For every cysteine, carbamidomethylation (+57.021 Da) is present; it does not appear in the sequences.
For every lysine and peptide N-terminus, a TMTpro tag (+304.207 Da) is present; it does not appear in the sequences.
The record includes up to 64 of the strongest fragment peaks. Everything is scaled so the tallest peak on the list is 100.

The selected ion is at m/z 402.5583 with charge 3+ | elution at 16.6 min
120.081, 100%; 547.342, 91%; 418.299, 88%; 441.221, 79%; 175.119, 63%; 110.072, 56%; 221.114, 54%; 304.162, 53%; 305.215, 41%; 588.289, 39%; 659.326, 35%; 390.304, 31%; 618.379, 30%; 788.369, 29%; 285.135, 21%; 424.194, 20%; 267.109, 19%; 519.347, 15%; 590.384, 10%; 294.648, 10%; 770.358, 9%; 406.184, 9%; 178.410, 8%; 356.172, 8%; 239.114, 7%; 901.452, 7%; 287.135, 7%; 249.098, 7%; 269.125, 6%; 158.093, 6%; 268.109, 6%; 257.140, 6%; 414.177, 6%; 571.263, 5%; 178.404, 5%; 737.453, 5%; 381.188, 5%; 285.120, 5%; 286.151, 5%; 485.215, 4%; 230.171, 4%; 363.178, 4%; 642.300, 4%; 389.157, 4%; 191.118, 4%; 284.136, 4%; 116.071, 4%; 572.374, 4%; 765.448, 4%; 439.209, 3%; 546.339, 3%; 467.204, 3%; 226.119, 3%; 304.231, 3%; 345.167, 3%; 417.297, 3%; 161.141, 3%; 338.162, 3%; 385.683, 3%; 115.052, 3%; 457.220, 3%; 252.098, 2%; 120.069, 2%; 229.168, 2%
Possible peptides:
#1 LEAFHER | almost certain, 99%
Calculated mass: 1204.6525 Da | Explained intensity: 89% | Bond coverage: 6 of 6 | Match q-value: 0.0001 | Source protein: Scaffold attachment factor B2 (SAFB2, Q14151) | Observed mass: 1204.653 Da | Order not fixed by the main ion series: none
Assigned peaks: 175.119 (y1), 304.162 (y2), 441.221 (y3), 221.114 (y3++), 588.289 (y4), 294.648 (y4++), 659.326 (y5), 788.369 (y6), 418.299 (b1), 547.342 (b2), 618.379 (b3), 765.448 (b4), 158.093 (y1-NH3), 286.151 (y2-H2O), 287.135 (y2-NH3), 424.194 (y3-NH3), 571.263 (y4-NH3), 642.300 (y5-NH3), 770.358 (y6-H2O), 385.683 (y6-H2O++), 390.304 (a1), 519.347 (a2), 590.384 (a3), 737.453 (a4), 239.114 (internal HE-CO), 249.098 (internal HE-H2O), 257.140 (internal FH-CO), 267.109 (internal HE), 285.135 (internal FH), 356.172 (internal AFH), 414.177 (internal FHE), 485.215 (internal EAFH), 110.072 (H immonium), 120.081 (F immonium), 305.215 (intact tag)

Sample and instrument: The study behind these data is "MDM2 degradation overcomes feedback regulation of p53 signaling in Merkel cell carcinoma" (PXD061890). Organism(s): Homo sapiens. The digestion used trypsin. Instrument: Orbitrap Fusion Lumos; fragmentation: HCD.